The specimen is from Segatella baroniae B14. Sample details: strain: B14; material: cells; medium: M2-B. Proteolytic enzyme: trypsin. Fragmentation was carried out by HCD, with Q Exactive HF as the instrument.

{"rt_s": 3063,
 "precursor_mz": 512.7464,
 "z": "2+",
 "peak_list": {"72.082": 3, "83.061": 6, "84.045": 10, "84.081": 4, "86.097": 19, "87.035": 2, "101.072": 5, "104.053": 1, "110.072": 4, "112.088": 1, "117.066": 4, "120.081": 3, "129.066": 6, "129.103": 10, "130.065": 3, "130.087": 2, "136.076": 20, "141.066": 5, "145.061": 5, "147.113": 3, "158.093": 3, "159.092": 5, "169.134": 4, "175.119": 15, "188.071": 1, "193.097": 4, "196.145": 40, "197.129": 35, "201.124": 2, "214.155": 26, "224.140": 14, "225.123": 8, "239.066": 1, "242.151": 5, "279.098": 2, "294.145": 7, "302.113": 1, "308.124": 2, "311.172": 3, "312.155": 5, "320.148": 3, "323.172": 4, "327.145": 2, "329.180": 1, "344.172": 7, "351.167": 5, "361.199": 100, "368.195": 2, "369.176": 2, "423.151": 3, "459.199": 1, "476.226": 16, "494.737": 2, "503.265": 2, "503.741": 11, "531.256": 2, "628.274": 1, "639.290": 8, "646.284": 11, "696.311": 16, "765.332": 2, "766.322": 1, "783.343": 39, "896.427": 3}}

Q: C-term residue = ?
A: The residue is arginine (R).

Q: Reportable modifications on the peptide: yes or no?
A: None to report.

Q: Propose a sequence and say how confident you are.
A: QLSGYDWR - very high

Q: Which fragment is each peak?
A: 84.045: immonium Q-NH3 | 86.097: immonium L/I | 101.072: a1 | 112.088: immonium R-NH3 | 117.066: SG-CO internal | 136.076: immonium Y | 145.061: SG internal | 158.093: y1-NH3 | 159.092: immonium W | 175.119: y1 | 201.124: LS internal | 214.155: a2 | 224.140: b2-H2O | 225.123: b2-NH3 | 242.151: b2 | 279.098: YD internal | 302.113: DW internal | 308.124: SGY internal | 311.172: b3-H2O | 312.155: b3-NH3 | 320.148: y4 2+ | 329.180: b3 | 344.172: y2-NH3 | 361.199: y2 | 368.195: b4-H2O | 369.176: b4-NH3 | 423.151: SGYD internal | 459.199: y3-NH3 | 476.226: y3 | 503.741: precursor-H2O 2+ | 531.256: b5-H2O | 639.290: y4 | 646.284: b6-H2O | 696.311: y5 | 765.332: y6-H2O | 766.322: y6-NH3 | 783.343: y6 | 896.427: y7